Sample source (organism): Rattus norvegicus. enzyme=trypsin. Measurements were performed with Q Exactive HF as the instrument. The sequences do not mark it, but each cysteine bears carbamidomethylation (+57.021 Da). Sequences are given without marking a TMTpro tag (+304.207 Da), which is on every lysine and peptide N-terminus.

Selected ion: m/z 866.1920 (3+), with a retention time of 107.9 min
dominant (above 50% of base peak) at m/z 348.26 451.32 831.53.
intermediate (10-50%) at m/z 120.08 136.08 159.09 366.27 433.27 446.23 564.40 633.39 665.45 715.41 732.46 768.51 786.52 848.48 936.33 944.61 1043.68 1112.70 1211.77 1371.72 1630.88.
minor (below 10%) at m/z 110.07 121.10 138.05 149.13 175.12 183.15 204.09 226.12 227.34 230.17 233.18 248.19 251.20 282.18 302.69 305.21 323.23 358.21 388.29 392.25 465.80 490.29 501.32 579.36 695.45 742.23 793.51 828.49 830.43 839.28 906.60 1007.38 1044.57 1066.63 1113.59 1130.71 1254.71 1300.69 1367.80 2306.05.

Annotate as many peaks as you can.
451.32 -> y1 +K; 564.40 -> y2 +L; 665.45 -> y3 +T; 793.51 -> y4 +Q; 906.60 -> y5 +L; 1066.63 -> y6 +C; 1254.71 -> y8 +TS; 1367.80 -> y9 +I; 633.39 -> b4; 732.46 -> b5 +V; 831.53 -> b6 +V; 944.61 -> b7 +L; 1043.68 -> b8 +V; 1130.71 -> b9 +S; 1112.70 -> b9-18; 1211.77 -> b10-18; 348.26 -> a1; 305.21 -> intact tag

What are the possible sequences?
ASGLVVLVSVITSCLQTLK 0.98